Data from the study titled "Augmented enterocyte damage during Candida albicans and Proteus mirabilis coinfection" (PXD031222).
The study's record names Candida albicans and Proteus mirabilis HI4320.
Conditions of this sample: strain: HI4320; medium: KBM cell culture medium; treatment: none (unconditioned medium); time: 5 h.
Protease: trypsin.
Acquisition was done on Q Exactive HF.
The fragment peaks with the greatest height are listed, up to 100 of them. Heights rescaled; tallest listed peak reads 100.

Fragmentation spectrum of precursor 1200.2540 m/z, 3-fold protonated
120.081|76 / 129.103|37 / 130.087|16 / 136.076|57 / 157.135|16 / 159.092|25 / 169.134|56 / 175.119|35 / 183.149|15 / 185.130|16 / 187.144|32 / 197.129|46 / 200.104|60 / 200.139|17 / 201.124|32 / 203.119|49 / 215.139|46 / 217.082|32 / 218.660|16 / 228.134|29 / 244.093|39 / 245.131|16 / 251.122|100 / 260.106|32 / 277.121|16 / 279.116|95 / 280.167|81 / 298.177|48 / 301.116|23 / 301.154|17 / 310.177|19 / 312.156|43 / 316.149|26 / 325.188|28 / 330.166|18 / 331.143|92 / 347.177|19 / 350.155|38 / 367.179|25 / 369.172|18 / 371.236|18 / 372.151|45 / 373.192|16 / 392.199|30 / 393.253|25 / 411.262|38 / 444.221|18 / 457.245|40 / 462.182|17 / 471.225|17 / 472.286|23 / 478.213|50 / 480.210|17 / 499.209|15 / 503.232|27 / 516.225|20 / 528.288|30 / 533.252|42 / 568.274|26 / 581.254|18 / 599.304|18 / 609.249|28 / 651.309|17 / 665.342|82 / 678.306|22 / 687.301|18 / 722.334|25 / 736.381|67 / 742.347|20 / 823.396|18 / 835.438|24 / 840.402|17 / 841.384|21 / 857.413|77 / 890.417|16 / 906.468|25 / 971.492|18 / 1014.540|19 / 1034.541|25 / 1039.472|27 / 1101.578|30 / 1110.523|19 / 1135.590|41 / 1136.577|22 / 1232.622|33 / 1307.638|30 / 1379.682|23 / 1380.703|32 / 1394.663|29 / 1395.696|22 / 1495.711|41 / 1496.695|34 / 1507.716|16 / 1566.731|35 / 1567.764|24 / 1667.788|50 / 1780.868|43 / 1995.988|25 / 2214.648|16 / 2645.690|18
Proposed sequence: FMAQMLSEVAGDQPVTILTATSGDTGAAVAHAFYK (confidence 99%)
PTMs: none; Molecular formula: C159H248N40O51S2; Precursor mass error: -2.3 ppm; Bonds covered: 21 of 34; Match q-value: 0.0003; Protein match: Threonine synthase (thrC, B4F2U9); Measured neutral mass: 3597.740 Da
Peak identities: 120.081 is immonium F; 129.103 is y1-H2O; 130.087 is y1-NH3; 136.076 is immonium Y; 200.104 is int. GAA; 228.134 is int. VAG; 244.093 is int. AGD; 251.122 is a2; 279.116 is b2; 280.167 is int. PVT-H2O; 298.177 is int. PVT; 301.116 is int. GDQ; 310.177 is y2; 312.156 is int. LSE-H2O; 316.149 is int. SEV; 325.188 is int. QPV; 330.166 is int. LSE; 331.143 is int. MAQ; 350.155 is b3; 372.151 is int. AGDQ; 373.192 is int. QML; 411.262 is int. PVTI; 457.245 is y3; 462.182 is int. MAQM; 478.213 is b4; 528.288 is y4; 581.254 is a5; 609.249 is b5; 665.342 is y5; 722.334 is b6; 736.381 is y6; 835.438 is y7; 906.468 is y8; 1034.541 is y10; 1135.590 is y11; 1232.622 is y12-H2O; 1307.638 is y13; 1394.663 is y14; 1395.696 is y28++; 1495.711 is y15; 1566.731 is y16; 1667.788 is y17; 1780.868 is y18